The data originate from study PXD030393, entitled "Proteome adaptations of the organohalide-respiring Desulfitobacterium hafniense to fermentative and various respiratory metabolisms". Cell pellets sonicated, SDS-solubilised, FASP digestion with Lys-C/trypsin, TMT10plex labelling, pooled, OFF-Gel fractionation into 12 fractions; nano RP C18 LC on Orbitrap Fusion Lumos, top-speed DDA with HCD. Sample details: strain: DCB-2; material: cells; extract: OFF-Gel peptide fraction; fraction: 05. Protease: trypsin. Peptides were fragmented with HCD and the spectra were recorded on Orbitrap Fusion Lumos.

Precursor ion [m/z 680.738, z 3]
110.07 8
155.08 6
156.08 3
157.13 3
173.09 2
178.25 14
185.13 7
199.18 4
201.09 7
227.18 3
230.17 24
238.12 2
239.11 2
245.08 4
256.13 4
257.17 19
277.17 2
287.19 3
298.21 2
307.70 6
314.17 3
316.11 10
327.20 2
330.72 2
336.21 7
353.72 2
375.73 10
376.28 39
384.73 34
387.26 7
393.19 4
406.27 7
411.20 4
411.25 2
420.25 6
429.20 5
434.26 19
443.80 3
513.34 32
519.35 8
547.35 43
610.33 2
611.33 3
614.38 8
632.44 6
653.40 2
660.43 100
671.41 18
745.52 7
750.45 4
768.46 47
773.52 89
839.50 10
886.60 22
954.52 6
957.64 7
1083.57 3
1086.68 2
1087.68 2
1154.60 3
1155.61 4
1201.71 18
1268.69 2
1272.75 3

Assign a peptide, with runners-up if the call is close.
  [TMT6plex]-GFLLILAEDAPGTHK[TMT6plex] (confidence 99%)

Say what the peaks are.
ion	m/z
imm. H	110.07
int(PG)	155.08
int(LA-CO)	157.13
int(AE-CO)	173.09
int(LA)	185.13
int(LL-CO)	199.18
int(AE)	201.09
int(LL)	227.18
whole tag	230.17
int(PGT-H2O)	238.12
int(TH)	239.11
int(ED)	245.08
int(PGT)	256.13
y2++	257.17
b1	287.19
int(ILA)	298.21
y3++	307.70
int(LAE)	314.17
int(AED)	316.11
y4-H2O++	327.20
y4++	336.21
y5-H2O++	375.73
y1	376.28
y5++	384.73
int(PGTH)	393.19
a2	406.27
y6-H2O++	411.25
y6++	420.25
int(LAED)	429.20
b2	434.26
y2	513.34
a3	519.35
b3	547.35
y3	614.38
a4	632.44
y4-H2O	653.40
b4	660.43
y4	671.41
a5	745.52
y5-H2O	750.45
y5	768.46
b5	773.52
y6	839.50
b6	886.60
y7	954.52
b7	957.64
y8	1083.57
b8	1086.68
b8 iso1	1087.68
y9	1154.60
y9 iso1	1155.61
b9	1201.71
b10	1272.75

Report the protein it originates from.
Ribosomal protein L7Ae/L30e/S12e/Gadd45 (Dhaf_3677, B8FR07), residues 34 to 48.

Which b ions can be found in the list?
b1, b2, b3, b4, b5, b6, b7, b8, b9 and b10.

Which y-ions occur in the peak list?
y1, y2, y3, y4, y5, y6, y7, y8 and y9.

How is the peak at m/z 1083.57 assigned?
m/z 1083.57 is labelled y8, which refers to the last 8 residues (EDAPGTHK), charge 1+.